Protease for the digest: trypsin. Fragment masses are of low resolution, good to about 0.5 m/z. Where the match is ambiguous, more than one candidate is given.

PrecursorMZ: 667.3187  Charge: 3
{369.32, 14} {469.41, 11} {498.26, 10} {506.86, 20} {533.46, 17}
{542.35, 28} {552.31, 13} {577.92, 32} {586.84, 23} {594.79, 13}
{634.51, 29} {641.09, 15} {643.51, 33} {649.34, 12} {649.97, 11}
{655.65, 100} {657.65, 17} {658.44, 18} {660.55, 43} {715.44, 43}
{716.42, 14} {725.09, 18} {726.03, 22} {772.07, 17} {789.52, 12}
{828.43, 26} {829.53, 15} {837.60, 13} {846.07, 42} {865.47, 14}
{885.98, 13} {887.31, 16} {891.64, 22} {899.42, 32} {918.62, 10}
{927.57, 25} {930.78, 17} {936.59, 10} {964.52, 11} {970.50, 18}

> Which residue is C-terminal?
Lysine (K).

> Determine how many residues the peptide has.
Residue count: 17.

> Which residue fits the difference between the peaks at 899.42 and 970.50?
Spacing 71.08 -> alanine (A), residue mass 71.04.

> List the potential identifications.
QHADDFNTTAALYELYK
P(correct): 99%
Could also be: none

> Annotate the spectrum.
506.86 b9-H2O²⁺; 542.35 b10-H2O²⁺; 552.31 y4; 577.92 b11-H2O²⁺ or y10-H2O²⁺; 586.84 b11²⁺ or y10²⁺; 643.51 b12²⁺; 715.44 y5; 716.42 y5 isotope; 725.09 b13²⁺; 789.52 b14²⁺; 828.43 y6; 829.53 y6 isotope; 846.07 b15²⁺; 899.42 y7; 927.57 b16²⁺ or y16-H2O²⁺; 936.59 y16²⁺; 970.50 y8

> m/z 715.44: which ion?
m/z 715.44 is y5: the last 5 residues (YELYK), charge 1+.